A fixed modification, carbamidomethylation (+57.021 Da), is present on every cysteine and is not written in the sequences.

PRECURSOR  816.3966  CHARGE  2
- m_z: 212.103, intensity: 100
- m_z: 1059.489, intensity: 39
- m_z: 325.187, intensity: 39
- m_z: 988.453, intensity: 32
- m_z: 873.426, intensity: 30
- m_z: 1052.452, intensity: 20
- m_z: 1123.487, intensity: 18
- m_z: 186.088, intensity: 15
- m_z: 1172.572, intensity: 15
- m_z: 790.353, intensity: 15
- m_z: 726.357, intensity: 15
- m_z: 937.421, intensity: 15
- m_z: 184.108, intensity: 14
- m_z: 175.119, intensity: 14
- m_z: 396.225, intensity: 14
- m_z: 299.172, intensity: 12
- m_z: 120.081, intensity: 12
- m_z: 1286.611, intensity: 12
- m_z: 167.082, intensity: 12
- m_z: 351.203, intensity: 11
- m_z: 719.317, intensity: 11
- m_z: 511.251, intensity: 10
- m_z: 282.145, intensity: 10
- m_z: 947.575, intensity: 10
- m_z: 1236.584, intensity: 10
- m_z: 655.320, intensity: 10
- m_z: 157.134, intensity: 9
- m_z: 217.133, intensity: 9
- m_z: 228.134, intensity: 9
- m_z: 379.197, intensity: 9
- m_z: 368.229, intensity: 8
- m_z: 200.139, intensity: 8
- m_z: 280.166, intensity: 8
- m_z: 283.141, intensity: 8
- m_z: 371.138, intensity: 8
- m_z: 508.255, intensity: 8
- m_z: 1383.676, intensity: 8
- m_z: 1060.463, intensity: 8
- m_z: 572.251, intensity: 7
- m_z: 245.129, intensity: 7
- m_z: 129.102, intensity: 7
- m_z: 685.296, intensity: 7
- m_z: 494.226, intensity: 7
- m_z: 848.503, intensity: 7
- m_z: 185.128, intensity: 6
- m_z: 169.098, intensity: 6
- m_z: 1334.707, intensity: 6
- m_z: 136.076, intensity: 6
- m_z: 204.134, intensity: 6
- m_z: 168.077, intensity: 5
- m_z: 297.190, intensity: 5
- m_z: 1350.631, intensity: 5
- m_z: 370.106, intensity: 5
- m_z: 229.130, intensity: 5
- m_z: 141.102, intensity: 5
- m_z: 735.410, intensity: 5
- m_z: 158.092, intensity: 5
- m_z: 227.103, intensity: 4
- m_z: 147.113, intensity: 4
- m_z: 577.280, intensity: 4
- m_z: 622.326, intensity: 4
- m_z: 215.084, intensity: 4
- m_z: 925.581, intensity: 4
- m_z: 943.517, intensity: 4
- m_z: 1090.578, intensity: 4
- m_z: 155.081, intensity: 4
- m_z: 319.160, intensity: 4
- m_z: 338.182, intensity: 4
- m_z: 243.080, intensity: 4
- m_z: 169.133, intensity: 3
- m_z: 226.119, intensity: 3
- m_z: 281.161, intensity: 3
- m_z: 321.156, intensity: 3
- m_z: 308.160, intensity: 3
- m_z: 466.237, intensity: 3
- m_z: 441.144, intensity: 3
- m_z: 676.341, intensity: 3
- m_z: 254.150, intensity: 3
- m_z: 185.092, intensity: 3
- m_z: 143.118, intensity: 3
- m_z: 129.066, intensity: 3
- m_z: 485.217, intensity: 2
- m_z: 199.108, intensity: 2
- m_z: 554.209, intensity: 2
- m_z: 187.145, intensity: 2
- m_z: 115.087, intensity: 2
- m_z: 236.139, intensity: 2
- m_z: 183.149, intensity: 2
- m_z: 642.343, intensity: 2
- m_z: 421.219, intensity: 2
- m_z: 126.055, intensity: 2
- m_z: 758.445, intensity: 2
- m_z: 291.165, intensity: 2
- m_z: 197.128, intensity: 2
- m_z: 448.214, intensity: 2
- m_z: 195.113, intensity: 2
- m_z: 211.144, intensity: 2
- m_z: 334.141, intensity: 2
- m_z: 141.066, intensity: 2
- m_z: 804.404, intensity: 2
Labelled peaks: 175.119 y1+ +R, 338.182 y2+ +Y, 485.217 y3+ +M[Oxidation], 572.251 y4+ +S, 719.317 y5+ +F, 790.353 y6+ +A, 937.421 y7+ +F, 1052.452 y8+ +D, 1123.487 y9+ +A, 1236.584 y10+ +L, 1350.631 y11+ +N, 185.128 b2+ +IA, 396.225 b4+ +PN, 158.092 y1-NH3+, 321.156 y2-NH3+, 421.219 y3-CH4SO+, 508.255 y4-CH4SO+, 655.320 y5-CH4SO+, 726.357 y6-CH4SO+, 873.426 y7-CH4SO+, 988.453 y8-CH4SO+, 1059.489 y9-CH4SO+, 1172.572 y10-CH4SO+, 1286.611 y11-CH4SO+, 1383.676 y12-CH4SO+, 379.197 b4-NH3+, 157.134 a2+, 368.229 a4+, 283.141 int(APN), 325.187 int(PNL), 334.141 int(ADF), 511.251 int(PNLAD), 120.081 imm F, 136.076 imm Y
Match: IAPNLADFAFSM[Oxidation]YR
Probability correct: 99%
Not ruled out: none
Mods: oxidation on M12
Elemental formula: C75H110N18O21S
Calculated mass: 1630.7814 Da
Mass error: -1.7 ppm
Source protein: Serpin domain-containing protein (SERPINA4, A0ABI7Y024)
Protein positions: 117-130
Protein's organism: Felis catus
Observed mass: 1630.779 Da
Likely interfering peptide: QGIPFFGQVQLVDGK, charge 2, m/z 816.94; its peaks: 147.113 y1+, 186.088 b2+, 204.134 y2+, 299.172 b3+, 319.160 y3+, 758.445 y7+, 943.517 y9+, 1334.707 y12+

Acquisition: Taxonomy: Felis catus. The sample: material: brain tissue; health: healthy. The protein sample was treated with trypsin for digestion. The instrument was Q Exactive HF, and the fragmentation method was HCD.